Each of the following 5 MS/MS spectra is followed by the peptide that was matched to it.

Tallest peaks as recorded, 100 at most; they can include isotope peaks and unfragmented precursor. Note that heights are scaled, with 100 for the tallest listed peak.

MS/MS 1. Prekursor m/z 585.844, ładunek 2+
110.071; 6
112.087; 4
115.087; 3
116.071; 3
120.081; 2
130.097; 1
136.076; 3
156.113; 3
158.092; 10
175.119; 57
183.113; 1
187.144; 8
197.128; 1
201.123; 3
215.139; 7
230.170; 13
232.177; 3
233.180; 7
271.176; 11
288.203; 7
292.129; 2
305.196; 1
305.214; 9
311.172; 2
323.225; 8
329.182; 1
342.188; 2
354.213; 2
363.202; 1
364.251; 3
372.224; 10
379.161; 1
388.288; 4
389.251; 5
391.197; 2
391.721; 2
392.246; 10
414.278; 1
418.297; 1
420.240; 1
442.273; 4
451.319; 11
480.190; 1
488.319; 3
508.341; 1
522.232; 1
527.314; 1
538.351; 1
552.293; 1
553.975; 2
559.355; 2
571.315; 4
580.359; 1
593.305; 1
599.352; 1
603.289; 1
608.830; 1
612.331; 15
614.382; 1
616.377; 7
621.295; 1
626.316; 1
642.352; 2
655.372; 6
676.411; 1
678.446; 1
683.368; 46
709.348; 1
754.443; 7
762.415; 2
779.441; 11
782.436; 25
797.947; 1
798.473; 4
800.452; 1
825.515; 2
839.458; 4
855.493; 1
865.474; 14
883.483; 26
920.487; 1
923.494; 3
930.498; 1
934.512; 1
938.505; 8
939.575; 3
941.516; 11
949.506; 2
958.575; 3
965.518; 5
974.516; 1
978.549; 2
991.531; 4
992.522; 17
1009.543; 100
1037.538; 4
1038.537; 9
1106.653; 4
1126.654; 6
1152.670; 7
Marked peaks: 175.119 (y1), 683.368 (b4), 883.483 (b6), 782.436 (b5), 612.331 (b3), 865.474 (b6-H2O), 271.176 (y2-NH3), 779.441 (y7), 372.224 (y3-NH3), 158.092 (y1-NH3), 392.246 (b1), 305.214 (tag ion), 187.144 (TL-CO internal), 616.377 (y6), 288.203 (y2), 754.443 (a5), 215.139 (TL internal), 655.372 (a4), 389.251 (y3), 112.087 (Imm-R-NH3), 488.319 (y4), 136.076 (Imm-Y), 364.251 (a1), 201.123 (VT internal), 292.129 (YGA internal), 559.355 (y5), 978.549 (b7-H2O), 391.197 (YGAV internal), 762.415 (y7-NH3), 855.493 (a6), 527.314 (a2), 183.113 (VT-H2O internal), 329.182 (GAVT internal), 197.128 (TL-H2O internal), 599.352 (y6-NH3)
Suggested sequence: (tmtpro)-SYGAVTLR (almost certain)
Cleavages seen: 7 of 7; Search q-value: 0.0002; Residues the ladder does not order: none

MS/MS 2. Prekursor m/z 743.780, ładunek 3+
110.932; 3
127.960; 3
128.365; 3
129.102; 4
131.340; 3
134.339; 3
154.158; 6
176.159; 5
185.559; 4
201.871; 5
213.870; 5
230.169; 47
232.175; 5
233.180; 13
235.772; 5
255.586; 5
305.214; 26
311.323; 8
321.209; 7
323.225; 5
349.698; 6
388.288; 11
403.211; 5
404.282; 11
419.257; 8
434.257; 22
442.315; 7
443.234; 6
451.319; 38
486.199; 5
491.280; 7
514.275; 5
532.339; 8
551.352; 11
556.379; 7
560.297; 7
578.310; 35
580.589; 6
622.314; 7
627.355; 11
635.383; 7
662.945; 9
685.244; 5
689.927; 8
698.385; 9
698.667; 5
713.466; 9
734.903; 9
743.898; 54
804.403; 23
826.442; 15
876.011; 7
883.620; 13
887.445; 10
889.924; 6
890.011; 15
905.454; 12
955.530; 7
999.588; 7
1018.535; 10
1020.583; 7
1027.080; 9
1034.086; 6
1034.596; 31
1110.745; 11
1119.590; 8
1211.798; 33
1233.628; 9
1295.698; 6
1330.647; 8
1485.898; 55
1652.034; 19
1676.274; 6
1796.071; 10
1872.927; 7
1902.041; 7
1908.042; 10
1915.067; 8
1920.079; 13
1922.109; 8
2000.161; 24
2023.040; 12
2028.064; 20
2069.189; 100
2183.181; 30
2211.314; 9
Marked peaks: 451.319 (y1), 578.310 (b3), 1211.798 (y5), 305.214 (tag ion), 804.403 (b5), 434.257 (b1), 1652.034 (y9), 890.011 (b11(2+)), 883.620 (y2), 905.454 (b6), 1110.745 (y4), 1018.535 (b7), 1796.071 (y11), 887.445 (b6-H2O), 1233.628 (b9), 662.945 (y6(2+)), 713.466 (y7(2+)), 1119.590 (b8), 442.315 (y2(2+)), 560.297 (b3-H2O), 491.280 (b2)
Suggested sequence: (tmtpro)-EGSPETLTNLK(tmtpro)K(tmtpro) (almost certain)
Cleavages seen: 10 of 11; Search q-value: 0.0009; Source protein: Very-long-chain (3R)-3-hydroxyacyl-CoA dehydratase 3 (Hacd3, Q8K2C9); Residues the ladder does not order: P4-E5

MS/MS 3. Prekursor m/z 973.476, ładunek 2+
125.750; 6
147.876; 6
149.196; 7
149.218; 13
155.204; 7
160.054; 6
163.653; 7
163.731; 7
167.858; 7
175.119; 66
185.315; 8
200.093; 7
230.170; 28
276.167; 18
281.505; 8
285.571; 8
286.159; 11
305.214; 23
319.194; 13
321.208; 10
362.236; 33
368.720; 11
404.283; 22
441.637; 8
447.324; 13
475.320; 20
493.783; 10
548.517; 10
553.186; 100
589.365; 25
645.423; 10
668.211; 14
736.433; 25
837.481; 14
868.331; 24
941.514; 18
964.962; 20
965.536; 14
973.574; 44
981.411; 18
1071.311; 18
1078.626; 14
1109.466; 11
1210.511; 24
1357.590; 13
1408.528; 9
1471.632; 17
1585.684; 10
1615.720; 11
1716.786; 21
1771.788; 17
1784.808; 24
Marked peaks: 553.186 (y4), 175.119 (y1), 362.236 (b1), 589.365 (b3), 736.433 (b4), 868.331 (y7), 1210.511 (y10), 305.214 (tag ion), 475.320 (b2), 964.962 (p-NH3(2+)), 981.411 (y8), 1471.632 (y12), 668.211 (y5), 1078.626 (b7), 965.536 (b6), 837.481 (b5), 447.324 (a2), 1357.590 (y11), 1109.466 (y9)
Suggested sequence: [+304.2071]-GINFTQLSIDNC[+45.9877]DR (highly likely)
Source protein: Titin (Ttn, A2ASS6)

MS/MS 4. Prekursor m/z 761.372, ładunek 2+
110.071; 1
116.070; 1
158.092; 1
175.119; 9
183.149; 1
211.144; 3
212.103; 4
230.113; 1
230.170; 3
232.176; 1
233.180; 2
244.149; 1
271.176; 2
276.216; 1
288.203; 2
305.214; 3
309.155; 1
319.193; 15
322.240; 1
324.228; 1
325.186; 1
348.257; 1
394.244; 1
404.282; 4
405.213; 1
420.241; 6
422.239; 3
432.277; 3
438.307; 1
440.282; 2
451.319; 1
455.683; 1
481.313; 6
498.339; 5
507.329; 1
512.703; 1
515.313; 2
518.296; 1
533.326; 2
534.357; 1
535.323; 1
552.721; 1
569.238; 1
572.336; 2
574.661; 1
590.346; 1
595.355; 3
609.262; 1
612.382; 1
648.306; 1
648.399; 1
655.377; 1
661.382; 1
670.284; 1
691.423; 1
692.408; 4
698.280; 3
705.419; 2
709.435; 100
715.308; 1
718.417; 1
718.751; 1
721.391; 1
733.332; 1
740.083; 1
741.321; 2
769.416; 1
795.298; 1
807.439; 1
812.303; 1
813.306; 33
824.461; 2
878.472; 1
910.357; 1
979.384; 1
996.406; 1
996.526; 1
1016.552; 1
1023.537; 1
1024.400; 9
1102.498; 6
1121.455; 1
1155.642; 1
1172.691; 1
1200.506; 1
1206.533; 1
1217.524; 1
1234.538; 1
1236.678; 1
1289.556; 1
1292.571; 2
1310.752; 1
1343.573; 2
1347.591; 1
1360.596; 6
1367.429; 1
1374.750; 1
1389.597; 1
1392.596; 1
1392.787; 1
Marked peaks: 709.435 (y6), 813.306 (b4), 175.119 (y1), 1024.400 (b6), 1102.498 (y9), 481.313 (y4-NH3), 420.241 (b1), 498.339 (y4), 212.103 (PN internal), 692.408 (y6-NH3), 422.239 (PNPL internal), 698.280 (b3), 211.144 (PL internal), 305.214 (tag ion), 595.355 (y5-NH3), 824.461 (y7), 271.176 (y2-NH3), 288.203 (y2), 183.149 (PL-CO internal), 324.228 (PLI internal), 535.323 (PNPLI internal), 309.155 (PNP internal), 569.238 (b2), 996.406 (a6), 670.284 (a3), 158.092 (y1-NH3), 807.439 (y7-NH3), 1234.538 (b8), 612.382 (y5), 1121.455 (b7), 325.186 (NPL internal), 795.298 (b4-H2O), 910.357 (b5)
Suggested sequence: [+304.2071]-DC[+45.9877]EDPNPLIR (highly likely)

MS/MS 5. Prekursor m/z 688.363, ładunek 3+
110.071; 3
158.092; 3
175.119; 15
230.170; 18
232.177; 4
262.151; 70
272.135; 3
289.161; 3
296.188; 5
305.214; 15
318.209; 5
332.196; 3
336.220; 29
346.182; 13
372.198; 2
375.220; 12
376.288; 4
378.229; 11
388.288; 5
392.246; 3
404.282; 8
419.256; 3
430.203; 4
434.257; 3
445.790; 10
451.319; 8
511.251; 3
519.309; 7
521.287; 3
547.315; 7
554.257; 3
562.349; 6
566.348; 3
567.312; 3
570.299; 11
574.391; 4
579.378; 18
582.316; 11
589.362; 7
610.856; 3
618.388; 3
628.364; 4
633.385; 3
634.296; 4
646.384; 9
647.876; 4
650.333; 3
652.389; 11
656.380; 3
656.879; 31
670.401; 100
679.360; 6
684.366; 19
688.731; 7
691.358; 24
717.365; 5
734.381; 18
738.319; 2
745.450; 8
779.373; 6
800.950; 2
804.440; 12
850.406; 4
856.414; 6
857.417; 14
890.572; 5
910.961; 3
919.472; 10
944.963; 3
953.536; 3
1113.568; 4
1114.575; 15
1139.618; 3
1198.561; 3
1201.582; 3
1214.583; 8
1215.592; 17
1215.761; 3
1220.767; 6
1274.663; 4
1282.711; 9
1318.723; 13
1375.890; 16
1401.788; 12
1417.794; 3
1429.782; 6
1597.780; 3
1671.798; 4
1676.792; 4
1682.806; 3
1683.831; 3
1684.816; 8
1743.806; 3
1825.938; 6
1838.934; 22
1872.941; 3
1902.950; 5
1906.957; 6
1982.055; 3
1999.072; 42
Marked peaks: 175.119 (y1), 305.214 (tag ion), 1401.788 (a7), 570.299 (y5-CH4SO), 1282.711 (b6), 1429.782 (b7), 779.373 (b4), 717.365 (y6-CH4SO), 634.296 (y5), 850.406 (b5), 158.092 (y1-NH3), 521.287 (b2), 289.161 (y2), 650.333 (b3), 392.246 (b1), 272.135 (y2-NH3), 372.198 (y3-CH4SO)
Suggested sequence: (tmtpro)-SEEEAK(tmtpro)FPTM(ox)NR (highly likely)
Cleavages seen: 9 of 11; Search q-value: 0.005; Source protein: Protein kinase C delta type (Prkcd, P28867); Residues the ladder does not order: P8-M10

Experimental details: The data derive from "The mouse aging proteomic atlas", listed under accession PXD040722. The biological material was derived from Mus musculus. Proteins were cut into peptides with trypsin. The instrument used was Orbitrap Fusion Lumos.